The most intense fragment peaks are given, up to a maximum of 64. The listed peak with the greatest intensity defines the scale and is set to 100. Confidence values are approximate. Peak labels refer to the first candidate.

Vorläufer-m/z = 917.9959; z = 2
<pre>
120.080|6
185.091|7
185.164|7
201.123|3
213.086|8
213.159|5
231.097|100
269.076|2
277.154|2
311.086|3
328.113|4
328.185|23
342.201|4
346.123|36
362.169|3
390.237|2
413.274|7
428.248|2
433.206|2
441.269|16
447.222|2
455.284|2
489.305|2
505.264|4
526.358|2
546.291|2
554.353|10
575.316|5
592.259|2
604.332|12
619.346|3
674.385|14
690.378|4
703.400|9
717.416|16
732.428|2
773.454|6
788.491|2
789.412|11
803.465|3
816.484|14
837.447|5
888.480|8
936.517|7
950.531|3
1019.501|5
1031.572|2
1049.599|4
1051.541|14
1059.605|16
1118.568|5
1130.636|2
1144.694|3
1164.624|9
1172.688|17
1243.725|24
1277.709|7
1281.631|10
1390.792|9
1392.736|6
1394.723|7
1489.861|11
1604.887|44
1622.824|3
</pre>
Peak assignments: imm(F) = 120.080; a2 = 185.164; y2-18 = 213.086; b2 = 213.159; y2 = 231.097; internal LY = 277.154; y3-18 = 328.113; b3 = 328.185; internal DIL = 342.201; y3 = 346.123; internal FVD = 362.169; internal ILY = 390.237; a4 = 413.274; internal KDLA = 428.248; internal AFVD = 433.206; b4 = 441.269; internal DLAF = 447.222; internal ILYV = 489.305; internal DILY = 505.264; a5 = 526.358; b5 = 554.353; y5 = 592.259; b6 = 717.416; a7 = 788.491; b7 = 816.484; y9 = 1019.501; b9 = 1059.605; y10 = 1118.568; a10 = 1144.694; b10 = 1172.688; b11 = 1243.725; y11 = 1281.631; b12 = 1390.792; y12 = 1394.723; b13 = 1489.861; b14 = 1604.887; y14 = 1622.824
Proposed peptide: IVDILYVKDLAFVDPD
Assignment confidence: confident
Calculated mass: 1833.9764 Da
Error: +0.5 ppm
Share of listed intensity explained: 74%
Bonds covered: 12 of 15
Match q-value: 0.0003
Stretches of unproven order: I1-V2, K8-D9, P15-D16

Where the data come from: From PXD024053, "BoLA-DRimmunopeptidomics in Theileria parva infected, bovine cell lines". The origin of the sample is Bos taurus. Immunopeptidomics of Theileria parva-infected bovine lymphocyte cell lines with defined BoLA genotypes, to identify parasite peptides presented by BoLA-I and BoLA-DR as candidate T-cell antigens. These runs hold BoLA-DR (ILA-21) eluted peptides from individual cell lines, split into pooled odd and even HPLC fractions. Cell lysis, BoLA-I depletion then BoLA-DR immunoaffinity capture (ILA-21), acid elution, RP-HPLC fractionation with odd/even pooling; nanoLC-MS/MS on PepMap C18, HCD top20 on Orbitrap Fusion Lumos or Q Exactive HF-X. Digestion: none; peptides measured without protease treatment.